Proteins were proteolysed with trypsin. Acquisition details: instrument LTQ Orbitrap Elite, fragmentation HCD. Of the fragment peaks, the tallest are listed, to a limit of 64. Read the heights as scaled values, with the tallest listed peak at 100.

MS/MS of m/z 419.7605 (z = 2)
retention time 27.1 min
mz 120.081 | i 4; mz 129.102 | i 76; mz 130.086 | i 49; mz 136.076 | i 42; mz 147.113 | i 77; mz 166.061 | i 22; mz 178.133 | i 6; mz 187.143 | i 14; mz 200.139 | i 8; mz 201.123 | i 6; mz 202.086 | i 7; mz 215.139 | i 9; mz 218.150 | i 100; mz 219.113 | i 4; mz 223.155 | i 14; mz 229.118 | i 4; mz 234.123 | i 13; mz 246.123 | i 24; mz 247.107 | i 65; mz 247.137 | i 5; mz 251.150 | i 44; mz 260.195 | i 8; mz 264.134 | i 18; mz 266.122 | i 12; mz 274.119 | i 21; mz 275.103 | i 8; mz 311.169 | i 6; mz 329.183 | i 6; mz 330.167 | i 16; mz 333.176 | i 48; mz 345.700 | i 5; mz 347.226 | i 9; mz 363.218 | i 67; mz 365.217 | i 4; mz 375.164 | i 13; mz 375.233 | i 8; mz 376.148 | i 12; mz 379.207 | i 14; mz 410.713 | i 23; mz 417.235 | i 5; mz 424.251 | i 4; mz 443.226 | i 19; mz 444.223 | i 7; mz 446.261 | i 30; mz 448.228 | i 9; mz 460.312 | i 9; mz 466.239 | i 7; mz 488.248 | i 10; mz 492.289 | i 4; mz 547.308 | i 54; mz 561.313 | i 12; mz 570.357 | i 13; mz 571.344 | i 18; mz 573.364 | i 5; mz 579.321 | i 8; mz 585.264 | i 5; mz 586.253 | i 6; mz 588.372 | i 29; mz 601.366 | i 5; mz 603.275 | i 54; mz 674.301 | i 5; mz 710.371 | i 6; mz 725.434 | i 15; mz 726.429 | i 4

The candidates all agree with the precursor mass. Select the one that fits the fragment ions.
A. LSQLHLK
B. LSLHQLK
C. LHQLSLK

(C)
Matched ions (b and y): 7 for A, 6 for B and 11 for C.

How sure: secure, 99%
Peak labels: 129.102 -> y1-H2O+, 130.086 -> y1-NH3+, 147.113 -> y1+, 223.155 -> a2+, 251.150 -> b2+, 260.195 -> y2+, 311.169 -> int. QLS-H2O, 329.183 -> int. QLS, 347.226 -> y3+, 363.218 -> y6++, 379.207 -> b3+, 460.312 -> y4+, 466.239 -> int. HQLS, 492.289 -> b4+, 561.313 -> b5-H2O+, 570.357 -> y5-H2O+, 571.344 -> y5-NH3+, 579.321 -> b5+, 588.372 -> y5+, 725.434 -> y6+